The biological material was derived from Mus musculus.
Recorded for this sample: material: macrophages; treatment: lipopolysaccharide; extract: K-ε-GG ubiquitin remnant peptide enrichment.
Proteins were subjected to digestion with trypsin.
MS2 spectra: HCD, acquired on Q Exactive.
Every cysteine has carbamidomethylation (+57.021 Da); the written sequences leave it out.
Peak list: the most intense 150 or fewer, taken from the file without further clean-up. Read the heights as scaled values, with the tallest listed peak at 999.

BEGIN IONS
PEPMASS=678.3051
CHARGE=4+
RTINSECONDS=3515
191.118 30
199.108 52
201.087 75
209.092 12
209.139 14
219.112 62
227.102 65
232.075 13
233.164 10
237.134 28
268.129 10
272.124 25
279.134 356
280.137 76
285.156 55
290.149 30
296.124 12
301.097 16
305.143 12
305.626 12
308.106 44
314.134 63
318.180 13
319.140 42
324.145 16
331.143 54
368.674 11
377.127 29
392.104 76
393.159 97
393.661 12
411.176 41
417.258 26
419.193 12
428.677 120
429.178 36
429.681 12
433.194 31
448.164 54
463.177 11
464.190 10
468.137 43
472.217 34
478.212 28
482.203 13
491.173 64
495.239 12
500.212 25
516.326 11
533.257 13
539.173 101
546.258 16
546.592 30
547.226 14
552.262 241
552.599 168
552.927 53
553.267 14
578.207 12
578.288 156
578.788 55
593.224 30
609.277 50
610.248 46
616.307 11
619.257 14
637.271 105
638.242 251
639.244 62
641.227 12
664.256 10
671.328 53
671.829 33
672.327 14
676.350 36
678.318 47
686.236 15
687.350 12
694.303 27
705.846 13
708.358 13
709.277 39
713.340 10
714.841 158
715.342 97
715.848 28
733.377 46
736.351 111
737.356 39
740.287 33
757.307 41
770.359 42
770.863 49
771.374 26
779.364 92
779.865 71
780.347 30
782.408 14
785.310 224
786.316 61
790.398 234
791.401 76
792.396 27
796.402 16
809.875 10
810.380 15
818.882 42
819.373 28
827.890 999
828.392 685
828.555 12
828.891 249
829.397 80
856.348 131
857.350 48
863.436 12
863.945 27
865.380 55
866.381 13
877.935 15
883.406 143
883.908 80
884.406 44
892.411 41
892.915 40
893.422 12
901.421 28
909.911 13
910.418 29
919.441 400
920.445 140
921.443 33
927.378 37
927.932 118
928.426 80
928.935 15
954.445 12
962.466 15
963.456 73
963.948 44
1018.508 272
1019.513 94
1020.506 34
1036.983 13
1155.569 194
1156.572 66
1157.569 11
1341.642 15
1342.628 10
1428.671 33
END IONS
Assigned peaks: y2 +K(gg)R at 417.26; y3 +V at 516.33; y4 +C at 676.35; y5 +G at 733.38; y6 +G at 790.40; y7 +E at 919.44; y8 +V at 1018.51; y9 +H at 1155.57; y9(2+) at 578.29; y10 +W at 1341.64; y10(2+) at 671.33; y11 +S at 1428.67; y11(2+) at 714.84; y12(2+) +E at 779.36; y13(2+) +P at 827.89; y13(3+) at 552.26; y14(2+) +E at 892.41; y15(2+) +A at 927.93; y16(2+) +A at 963.46; y17(2+) +F at 1036.98; b2 +FC at 308.11; b3 +C at 468.14; b4 +A at 539.17; b5 +V at 638.24; b6 +F at 785.31; b7 +A at 856.35; b8 +A at 927.38; y12-H2O(2+) at 770.36; y13-H2O(2+) at 818.88; y13-NH3(2+) at 819.37; y14-H2O(2+) at 883.41; y16-H2O(2+) at 954.45; a5 at 610.25; int FA-CO at 191.12; int EP-CO at 199.11; int AE at 201.09; int EP-H2O at 209.09; int HV-CO at 209.14; int FA at 219.11; int EP at 227.10; int CA at 232.08; int HV at 237.13; int AAE at 272.12; int FAA at 290.15; int PES-H2O at 296.12; int PES at 314.13; int AVF at 318.18; int WH at 324.15; int CAV at 331.14; int CCA at 392.10; int SWH at 411.18; int FAAE at 419.19; int CAVF at 478.21; int CCAV at 491.17; int PESW at 500.21; int PESWH at 637.27; y13(3+)+i at 552.60; y9(2+)+i at 578.79; b5+i at 639.24; y10(2+)+i at 671.83; y10(2+)+2i at 672.33; y11(2+)+i at 715.34; y11(2+)+2i at 715.85; y12-H2O(2+)+i at 770.86; y12(2+)+i at 779.87; b6+i at 786.32; y6+i at 791.40; y13(2+)+i at 828.39; y13(2+)+2i at 828.89; y13(2+)+3i at 829.40; b7+i at 857.35; y14-H2O(2+)+i at 883.91; y14-H2O(2+)+2i at 884.41; y14(2+)+i at 892.92; y14(2+)+2i at 893.42; y7+i at 920.45; y7+2i at 921.44; y15(2+)+i at 928.43; y15(2+)+2i at 928.94; y8+i at 1019.51; y9+i at 1156.57; y9+2i at 1157.57
Candidates, best first:
* FCCAVFAAEPESWHVEGGCVK(gg)R: 0.99
Modifications: a diglycine remnant of ubiquitin on K21
Explained intensity: 78%
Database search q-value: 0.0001
Precursor neutral mass: 2709.191 Da
Order not fixed by the main ion series: F1-C2, K21-R22